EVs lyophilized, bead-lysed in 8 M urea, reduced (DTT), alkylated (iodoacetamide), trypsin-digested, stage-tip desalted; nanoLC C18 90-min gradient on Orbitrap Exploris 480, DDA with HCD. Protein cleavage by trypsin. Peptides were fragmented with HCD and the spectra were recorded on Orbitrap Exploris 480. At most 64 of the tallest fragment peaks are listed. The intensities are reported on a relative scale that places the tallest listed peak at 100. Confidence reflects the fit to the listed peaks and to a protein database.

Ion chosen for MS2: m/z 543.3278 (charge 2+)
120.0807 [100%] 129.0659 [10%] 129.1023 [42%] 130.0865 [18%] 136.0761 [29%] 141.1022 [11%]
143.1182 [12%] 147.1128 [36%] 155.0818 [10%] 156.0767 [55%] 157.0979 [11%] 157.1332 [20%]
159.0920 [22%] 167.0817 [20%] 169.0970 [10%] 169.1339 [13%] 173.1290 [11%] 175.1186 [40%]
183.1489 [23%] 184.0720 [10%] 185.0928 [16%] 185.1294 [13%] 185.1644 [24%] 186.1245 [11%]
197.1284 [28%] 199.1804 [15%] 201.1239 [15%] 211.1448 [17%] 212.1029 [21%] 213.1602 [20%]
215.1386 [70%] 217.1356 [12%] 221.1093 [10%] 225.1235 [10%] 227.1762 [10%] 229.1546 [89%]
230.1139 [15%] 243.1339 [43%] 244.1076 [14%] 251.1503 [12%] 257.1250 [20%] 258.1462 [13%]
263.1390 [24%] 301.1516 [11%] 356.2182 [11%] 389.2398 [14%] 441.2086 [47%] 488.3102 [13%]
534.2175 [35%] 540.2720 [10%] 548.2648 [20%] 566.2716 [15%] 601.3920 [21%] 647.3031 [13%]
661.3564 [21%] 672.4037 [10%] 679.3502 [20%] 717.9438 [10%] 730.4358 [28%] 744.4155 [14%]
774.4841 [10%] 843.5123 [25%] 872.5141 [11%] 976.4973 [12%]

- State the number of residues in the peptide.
  9 residues in total.

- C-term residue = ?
  Lysine, written K.

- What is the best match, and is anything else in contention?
  - ELLELVLEK - 0.99

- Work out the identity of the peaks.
  y1+ = 147.11; y3+ = 389.24; y4+ = 488.31; y5+ = 601.39; y6+ = 730.44; y7+ = 843.51; b2+ = 243.13; b3+ = 356.22; y1-H2O+ = 129.10; y1-NH3+ = 130.09; y2-H2O+ = 258.15; b2-H2O+ = 225.12; a2+ = 215.14

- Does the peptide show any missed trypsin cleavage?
  No missed cleavages.

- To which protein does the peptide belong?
  dynamin GTPase (msp1, A0ABP0CWT1, Sporothrix eucalyptigena), residues 904 to 912 (not unique: other genes encoding it, 1).

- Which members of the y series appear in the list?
  y1, y3, y4, y5, y6 and y7.

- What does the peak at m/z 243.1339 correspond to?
  For m/z 243.1339, the assignment is b2+: the first 2 residues (EL), charge 1+.